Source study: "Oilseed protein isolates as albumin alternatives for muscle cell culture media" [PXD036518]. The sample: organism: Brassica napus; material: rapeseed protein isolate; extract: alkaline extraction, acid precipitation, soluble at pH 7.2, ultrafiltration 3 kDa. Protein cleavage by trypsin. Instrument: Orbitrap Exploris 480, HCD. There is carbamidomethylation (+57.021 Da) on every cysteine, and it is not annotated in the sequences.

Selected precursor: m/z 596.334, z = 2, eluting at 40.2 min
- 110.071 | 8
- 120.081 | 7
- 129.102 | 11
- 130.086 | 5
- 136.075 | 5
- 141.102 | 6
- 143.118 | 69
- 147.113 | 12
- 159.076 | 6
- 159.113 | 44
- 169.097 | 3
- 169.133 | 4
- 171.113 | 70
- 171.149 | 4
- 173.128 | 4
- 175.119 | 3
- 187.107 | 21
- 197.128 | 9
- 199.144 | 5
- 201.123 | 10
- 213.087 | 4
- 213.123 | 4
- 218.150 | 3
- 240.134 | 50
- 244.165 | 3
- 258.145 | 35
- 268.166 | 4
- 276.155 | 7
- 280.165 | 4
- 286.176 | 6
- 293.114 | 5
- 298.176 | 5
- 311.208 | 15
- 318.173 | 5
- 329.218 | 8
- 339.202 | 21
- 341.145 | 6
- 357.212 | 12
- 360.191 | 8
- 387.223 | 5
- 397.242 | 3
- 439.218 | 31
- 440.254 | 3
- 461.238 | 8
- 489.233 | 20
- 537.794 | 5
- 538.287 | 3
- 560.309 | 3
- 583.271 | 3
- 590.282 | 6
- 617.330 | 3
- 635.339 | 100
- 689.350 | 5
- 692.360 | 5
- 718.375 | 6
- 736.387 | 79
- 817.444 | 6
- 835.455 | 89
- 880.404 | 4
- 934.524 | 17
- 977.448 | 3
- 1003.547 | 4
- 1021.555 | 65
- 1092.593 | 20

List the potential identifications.
VASVVTPVYEK
Certainty: very strong, 99%

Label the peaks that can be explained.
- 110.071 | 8 ?
- 120.081 | 7 ?
- 129.102 | 11 y1-H2O
- 130.086 | 5 y1-NH3
- 136.075 | 5 imm(Y)
- 141.102 | 6 ?
- 143.118 | 69 a2
- 147.113 | 12 y1
- 159.076 | 6 int(AS)
- 159.113 | 44 int(SV-CO)
- 169.097 | 3 int(SV-H2O)
- 169.133 | 4 int(PV-CO)
- 171.113 | 70 b2
- 171.149 | 4 int(VV-CO)
- 173.128 | 4 int(VT-CO)
- 175.119 | 3 ?
- 187.107 | 21 int(SV)
- 197.128 | 9 int(PV)
- 199.144 | 5 int(VV)
- 201.123 | 10 int(VT)
- 213.087 | 4 ?
- 213.123 | 4 ?
- 218.150 | 3 ?
- 240.134 | 50 b3-H2O
- 244.165 | 3 ?
- 258.145 | 35 b3
- 268.166 | 4 int(SVV-H2O)
- 276.155 | 7 y2
- 280.165 | 4 int(VTP-H2O)
- 286.176 | 6 int(SVV)
- 293.114 | 5 int(YE)
- 298.176 | 5 int(VTP)
- 311.208 | 15 ?
- 318.173 | 5 y5 2+
- 329.218 | 8 a4
- 339.202 | 21 b4-H2O
- 341.145 | 6 ?
- 357.212 | 12 b4
- 360.191 | 8 int(PVY)
- 387.223 | 5 int(SVVT)
- 397.242 | 3 int(VVTP)
- 439.218 | 31 y3
- 440.254 | 3 ?
- 461.238 | 8 int(TPVY)
- 489.233 | 20 int(PVYE)
- 537.794 | 5 y10-H2O 2+
- 538.287 | 3 y4
- 560.309 | 3 ?
- 583.271 | 3 ?
- 590.282 | 6 ?
- 617.330 | 3 y5-H2O
- 635.339 | 100 y5
- 689.350 | 5 ?
- 692.360 | 5 ?
- 718.375 | 6 y6-H2O
- 736.387 | 79 y6
- 817.444 | 6 y7-H2O
- 835.455 | 89 y7
- 880.404 | 4 ?
- 934.524 | 17 y8
- 977.448 | 3 ?
- 1003.547 | 4 y9-H2O
- 1021.555 | 65 y9
- 1092.593 | 20 y10

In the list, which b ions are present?
b2, b3 and b4.

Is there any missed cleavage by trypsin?
Missed cleavages: none.

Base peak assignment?
The peak at m/z 635.339 is assigned to y5, which represents the last 5 residues (PVYEK), charge 1+.